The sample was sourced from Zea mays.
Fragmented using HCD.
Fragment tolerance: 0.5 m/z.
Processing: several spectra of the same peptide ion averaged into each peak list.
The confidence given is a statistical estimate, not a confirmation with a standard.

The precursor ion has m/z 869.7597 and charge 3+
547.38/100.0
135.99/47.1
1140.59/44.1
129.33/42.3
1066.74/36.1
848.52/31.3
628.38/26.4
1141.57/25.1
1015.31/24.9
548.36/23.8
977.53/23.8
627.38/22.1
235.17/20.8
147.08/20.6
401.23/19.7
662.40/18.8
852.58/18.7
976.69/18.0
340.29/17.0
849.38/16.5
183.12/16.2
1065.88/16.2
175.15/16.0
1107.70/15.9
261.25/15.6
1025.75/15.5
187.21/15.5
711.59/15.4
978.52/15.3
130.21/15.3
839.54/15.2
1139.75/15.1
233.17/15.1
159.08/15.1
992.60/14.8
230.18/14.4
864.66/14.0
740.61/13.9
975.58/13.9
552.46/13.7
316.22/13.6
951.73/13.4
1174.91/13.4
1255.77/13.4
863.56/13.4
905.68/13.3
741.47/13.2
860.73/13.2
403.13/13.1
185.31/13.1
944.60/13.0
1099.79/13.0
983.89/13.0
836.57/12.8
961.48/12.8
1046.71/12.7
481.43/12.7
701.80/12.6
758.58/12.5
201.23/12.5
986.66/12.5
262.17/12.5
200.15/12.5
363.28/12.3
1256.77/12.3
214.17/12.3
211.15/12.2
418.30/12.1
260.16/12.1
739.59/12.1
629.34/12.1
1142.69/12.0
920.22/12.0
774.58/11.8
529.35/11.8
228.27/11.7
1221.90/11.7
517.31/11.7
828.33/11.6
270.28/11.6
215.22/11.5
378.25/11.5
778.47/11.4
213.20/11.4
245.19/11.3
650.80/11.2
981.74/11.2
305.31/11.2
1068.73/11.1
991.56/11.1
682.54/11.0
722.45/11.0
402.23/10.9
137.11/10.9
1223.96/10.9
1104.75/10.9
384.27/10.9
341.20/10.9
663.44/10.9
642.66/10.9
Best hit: TKPLEIGIVNGMDVYEWDPSTDK
Reliability: almost certain, 99%
Theoretical neutral mass: 2606.2574 Da
Matched intensity: 34%
Explained peaks: 363.28 = y3; 547.38 = y5; 662.40 = y6; 848.52 = y7; 977.53 = y8; 1140.59 = y9; 230.18 = b2; 682.54 = b6; 739.59 = b7; 852.58 = b8; 951.73 = b9; 627.38 = b12++; 129.33 = y1-H2O; 245.19 = y2-NH3; 529.35 = y5-H2O; 213.20 = b2-NH3; 1104.75 = b11-H2O; 711.59 = a7; 135.99 = imm(Y); 548.36 = y5 isotope; 849.38 = y7 isotope; 978.52 = y8 isotope; 1141.57 = y9 isotope